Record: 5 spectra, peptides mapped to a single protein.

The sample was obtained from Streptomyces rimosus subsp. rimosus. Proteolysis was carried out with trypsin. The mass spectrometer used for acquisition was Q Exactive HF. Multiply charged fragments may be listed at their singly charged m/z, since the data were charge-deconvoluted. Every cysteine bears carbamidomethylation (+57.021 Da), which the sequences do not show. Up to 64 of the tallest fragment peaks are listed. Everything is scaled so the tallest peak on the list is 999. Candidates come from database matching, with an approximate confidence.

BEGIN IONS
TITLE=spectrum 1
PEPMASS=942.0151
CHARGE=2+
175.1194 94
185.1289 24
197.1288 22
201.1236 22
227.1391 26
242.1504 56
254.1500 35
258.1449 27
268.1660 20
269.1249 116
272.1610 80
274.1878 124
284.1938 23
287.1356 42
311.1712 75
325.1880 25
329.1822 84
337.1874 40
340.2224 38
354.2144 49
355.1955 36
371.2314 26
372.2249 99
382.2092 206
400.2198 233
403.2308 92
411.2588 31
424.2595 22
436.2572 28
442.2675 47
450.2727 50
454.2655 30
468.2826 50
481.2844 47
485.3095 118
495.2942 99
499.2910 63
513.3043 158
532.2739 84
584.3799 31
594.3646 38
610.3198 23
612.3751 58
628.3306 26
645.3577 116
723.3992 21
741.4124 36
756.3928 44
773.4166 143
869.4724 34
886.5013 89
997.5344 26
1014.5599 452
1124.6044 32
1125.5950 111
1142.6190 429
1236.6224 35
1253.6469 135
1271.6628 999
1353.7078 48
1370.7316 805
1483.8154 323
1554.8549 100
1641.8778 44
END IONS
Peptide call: AGLSALVEQAGLQLEEVR 99%
Fragment matches:
175.1194: y1
274.1878: y2
403.2308: y3
532.2739: y4
645.3577: y5
773.4166: y6
886.5013: y7
1014.5599: y9
1142.6190: y10
1271.6628: y11
1370.7316: y12
1483.8154: y13
1554.8549: y14
1641.8778: y15
242.1504: b3
329.1822: b4
400.2198: b5
513.3043: b6
612.3751: b7
741.4124: b8
869.4724: b9
997.5344: b11
628.3306: y5-NH3
756.3928: y6-NH3
1124.6044: y10-H2O
1125.5950: y10-NH3
1253.6469: y11-H2O
1353.7078: y12-NH3
311.1712: b4-H2O
382.2092: b5-H2O
495.2942: b6-H2O
594.3646: b7-H2O
723.3992: b8-H2O
372.2249: a5
485.3095: a6
584.3799: a7
185.1289: internal-AL
201.1236: internal-LS
254.1500: internal-LSA-H2O
258.1449: internal-GLS
272.1610: internal-LSA
371.2314: internal-SALV

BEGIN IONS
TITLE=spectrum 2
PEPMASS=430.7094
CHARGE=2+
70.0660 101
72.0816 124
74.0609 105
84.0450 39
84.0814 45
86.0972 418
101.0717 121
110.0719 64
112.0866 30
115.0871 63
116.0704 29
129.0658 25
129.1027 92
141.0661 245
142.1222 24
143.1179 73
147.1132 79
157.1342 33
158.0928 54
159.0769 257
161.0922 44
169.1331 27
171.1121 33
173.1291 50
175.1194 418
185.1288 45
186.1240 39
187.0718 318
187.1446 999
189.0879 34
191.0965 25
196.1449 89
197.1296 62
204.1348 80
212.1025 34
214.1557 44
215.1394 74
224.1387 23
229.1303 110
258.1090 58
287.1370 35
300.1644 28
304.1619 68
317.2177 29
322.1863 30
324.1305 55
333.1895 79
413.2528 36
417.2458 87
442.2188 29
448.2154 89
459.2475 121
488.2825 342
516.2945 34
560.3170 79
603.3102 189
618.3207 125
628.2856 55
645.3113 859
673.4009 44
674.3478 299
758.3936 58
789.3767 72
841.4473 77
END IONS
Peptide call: ADADALER 99%
Fragment matches:
175.1194: y1
304.1619: y2
417.2458: y3
488.2825: y4
603.3102: y5
674.3478: y6
789.3767: y7
187.0718: b2
258.1090: b3
158.0928: y1-NH3
287.1370: y2-NH3
159.0769: a2
84.0450: E-H2O immonium
86.0972: L/I immonium
112.0866: R-NH3 immonium

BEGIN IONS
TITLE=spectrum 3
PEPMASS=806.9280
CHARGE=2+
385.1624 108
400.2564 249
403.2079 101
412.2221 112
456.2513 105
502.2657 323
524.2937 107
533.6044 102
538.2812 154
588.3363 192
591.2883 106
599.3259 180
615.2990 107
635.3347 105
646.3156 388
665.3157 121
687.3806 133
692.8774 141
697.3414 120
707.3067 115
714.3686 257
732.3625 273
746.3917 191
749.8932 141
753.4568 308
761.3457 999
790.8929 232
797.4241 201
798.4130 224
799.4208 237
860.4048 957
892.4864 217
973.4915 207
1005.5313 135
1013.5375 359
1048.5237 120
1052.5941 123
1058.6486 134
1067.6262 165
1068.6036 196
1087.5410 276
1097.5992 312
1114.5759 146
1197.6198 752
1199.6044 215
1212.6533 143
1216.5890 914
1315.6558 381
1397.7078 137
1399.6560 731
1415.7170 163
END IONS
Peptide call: VVVVENLVDGSPETR 99%
Fragment matches:
502.2657: y4
646.3156: y6
761.3457: y7
860.4048: y8
973.4915: y9
1087.5410: y10
1216.5890: y11
1315.6558: y12
753.4568: b7
1397.7078: y13-NH3
798.4130: precursor-NH3++

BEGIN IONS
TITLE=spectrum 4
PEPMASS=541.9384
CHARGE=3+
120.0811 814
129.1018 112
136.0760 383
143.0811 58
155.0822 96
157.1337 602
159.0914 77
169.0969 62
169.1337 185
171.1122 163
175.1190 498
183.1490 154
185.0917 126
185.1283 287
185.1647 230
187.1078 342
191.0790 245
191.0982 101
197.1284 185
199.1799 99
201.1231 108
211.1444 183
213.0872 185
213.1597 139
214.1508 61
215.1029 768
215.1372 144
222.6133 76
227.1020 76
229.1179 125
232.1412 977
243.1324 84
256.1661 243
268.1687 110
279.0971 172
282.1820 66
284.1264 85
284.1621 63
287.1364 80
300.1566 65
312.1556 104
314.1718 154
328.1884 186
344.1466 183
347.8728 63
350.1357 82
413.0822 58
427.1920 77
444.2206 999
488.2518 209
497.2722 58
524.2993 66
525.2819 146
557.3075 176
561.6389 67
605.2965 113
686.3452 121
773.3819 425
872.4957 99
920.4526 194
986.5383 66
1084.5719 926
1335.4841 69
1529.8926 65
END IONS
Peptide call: ALAAYDVFSELPDGR 99%
Fragment matches:
175.1190: y1
232.1412: y2
444.2206: y4
222.6133: y4++
557.3075: y5
686.3452: y6
773.3819: y7
920.4526: y8
185.1283: b2
256.1661: b3
605.2965: b6
427.1920: y4-NH3
157.1337: a2
143.0811: internal-AA
183.1490: internal-LP-CO
185.0917: internal-PD-CO
187.1078: internal-DV-CO
211.1444: internal-LP
213.0872: internal-PD
215.1029: internal-DV
243.1324: internal-EL
279.0971: internal-YD
350.1357: internal-AYD
120.0811: F immonium
136.0760: Y immonium

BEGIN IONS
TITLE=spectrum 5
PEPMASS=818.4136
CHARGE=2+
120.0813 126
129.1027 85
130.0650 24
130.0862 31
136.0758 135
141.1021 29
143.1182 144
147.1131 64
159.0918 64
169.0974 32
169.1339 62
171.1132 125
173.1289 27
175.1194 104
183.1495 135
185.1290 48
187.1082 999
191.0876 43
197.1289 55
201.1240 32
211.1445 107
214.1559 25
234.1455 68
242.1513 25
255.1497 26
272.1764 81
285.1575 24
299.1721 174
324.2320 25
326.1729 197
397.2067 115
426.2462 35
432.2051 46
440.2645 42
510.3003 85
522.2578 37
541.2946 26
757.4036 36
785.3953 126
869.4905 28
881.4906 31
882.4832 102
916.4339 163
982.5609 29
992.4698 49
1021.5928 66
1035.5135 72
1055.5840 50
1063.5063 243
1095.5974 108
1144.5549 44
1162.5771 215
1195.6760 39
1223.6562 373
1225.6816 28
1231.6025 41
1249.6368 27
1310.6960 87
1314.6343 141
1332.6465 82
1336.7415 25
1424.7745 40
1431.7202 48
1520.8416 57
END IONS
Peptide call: AVNSYLHMFVSTVPA 99%
Fragment matches:
187.1082: y2
171.1132: b2
285.1575: b3
785.3953: b7
916.4339: b8
1063.5063: b9
1162.5771: b10
169.0974: y2-H2O
1144.5549: b10-H2O
1231.6025: b11-H2O
1332.6465: b12-H2O
1431.7202: b13-H2O
143.1182: a2
757.4036: a7
1035.5135: a9
169.1339: internal-VP-CO
173.1289: internal-TV-CO
197.1289: internal-VP
201.1240: internal-TV
120.0813: F immonium
136.0758: Y immonium

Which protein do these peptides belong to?
Multifunctional cyclase-dehydratase-3-O-methyl transferase TcmN (tcmN1, A0ABY3YTA2).

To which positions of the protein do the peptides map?
ADADALER (57-64), ALAAYDVFSELPDGR (68-82), VVVVENLVDGSPETR (278-292), AGLSALVEQAGLQLEEVR (313-330), AVNSYLHMFVSTVPA (331-345).

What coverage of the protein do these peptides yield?
21% (71 of 345 residues).